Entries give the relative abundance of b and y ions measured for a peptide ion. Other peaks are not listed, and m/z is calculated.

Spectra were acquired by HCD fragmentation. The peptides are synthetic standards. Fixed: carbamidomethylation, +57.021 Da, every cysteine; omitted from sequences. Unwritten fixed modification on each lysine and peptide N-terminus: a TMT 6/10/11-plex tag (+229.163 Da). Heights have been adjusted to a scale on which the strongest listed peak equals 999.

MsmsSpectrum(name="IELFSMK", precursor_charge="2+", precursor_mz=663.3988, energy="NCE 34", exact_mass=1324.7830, mz=np.array([343.254, 376.276, 472.297, 507.316, 585.381, 594.348, 732.449, 741.417, 819.481, 854.501, 950.522, 983.543]), intensity=np.array([929, 579, 999, 270, 549, 579, 330, 490, 180, 360, 90, 490]), annotation=["b1", "y1", "b2", "y2", "b3", "y3", "b4", "y4", "b5", "y5", "b6", "y6"])

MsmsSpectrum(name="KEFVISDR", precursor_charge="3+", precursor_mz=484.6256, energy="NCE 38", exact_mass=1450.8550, mz=np.array([175.119, 290.146, 294.218, 358.739, 377.178, 432.273, 481.807, 490.262, 538.349, 581.865, 587.428, 589.330, 639.379, 716.471, 736.399, 863.539, 865.441, 962.608]), intensity=np.array([999, 30, 80, 350, 80, 480, 509, 130, 200, 70, 10, 90, 340, 10, 100, 20, 70, 10]), annotation=["y1", "y2", "b1(2+)", "b2(2+)", "y3", "b3(2+)", "b4(2+)", "y4", "b5(2+)", "b6(2+)", "b1", "y5", "b7(2+)", "b2", "y6", "b3", "y7", "b4"])

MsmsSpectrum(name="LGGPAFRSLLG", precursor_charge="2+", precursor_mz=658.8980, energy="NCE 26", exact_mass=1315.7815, mz=np.array([189.123, 343.254, 400.276, 457.297, 464.782, 508.298, 545.341, 564.840, 621.382, 625.387, 772.456, 860.499, 917.520, 974.542]), intensity=np.array([80, 500, 130, 170, 370, 140, 50, 310, 999, 200, 100, 140, 160, 749]), annotation=["y2", "b1", "b2", "b3", "b7(2+)", "b8(2+)", "y5", "b9(2+)", "b10(2+)", "b5", "b6", "y8", "y9", "y10"])

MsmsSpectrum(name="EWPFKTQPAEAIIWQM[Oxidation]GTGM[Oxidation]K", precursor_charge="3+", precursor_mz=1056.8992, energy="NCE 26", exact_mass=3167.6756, mz=np.array([359.213, 376.276, 507.251, 545.292, 573.839, 580.333, 600.291, 624.363, 656.833, 681.380, 688.392, 738.402, 772.437, 836.959, 872.477, 885.437, 897.460, 929.019, 985.561, 1013.496, 1078.601, 1142.630, 1199.575, 1216.148, 1312.659, 1375.777]), intensity=np.array([131, 161, 50, 61, 71, 141, 121, 40, 81, 71, 434, 303, 121, 232, 434, 222, 50, 898, 999, 202, 212, 222, 252, 101, 141, 50]), annotation=["b1", "y1", "y7(2+)", "b2", "b5(2+)", "y3", "y8(2+)", "b6(2+)", "y9(2+)", "y4", "b7(2+)", "y5", "b9(2+)", "b10(2+)", "b11(2+)", "y6", "y14(2+)", "b12(2+)", "b13(2+)", "y7", "b14(2+)", "b15(2+)", "y8", "b16(2+)", "y9", "b7"])

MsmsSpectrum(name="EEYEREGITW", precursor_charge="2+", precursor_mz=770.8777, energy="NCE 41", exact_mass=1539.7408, mz=np.array([205.097, 306.145, 359.213, 468.735, 488.255, 533.256, 561.767, 618.309, 651.319, 668.833, 761.394, 780.361, 890.437, 1053.500, 1122.526, 1182.543]), intensity=np.array([579, 410, 669, 270, 999, 100, 300, 60, 889, 130, 450, 879, 90, 430, 90, 440]), annotation=["y1", "y2", "b1", "b5(2+)", "b2", "b6(2+)", "b7(2+)", "b8(2+)", "b3", "b9(2+)", "y6", "b4", "y7", "y8", "b7", "y9"])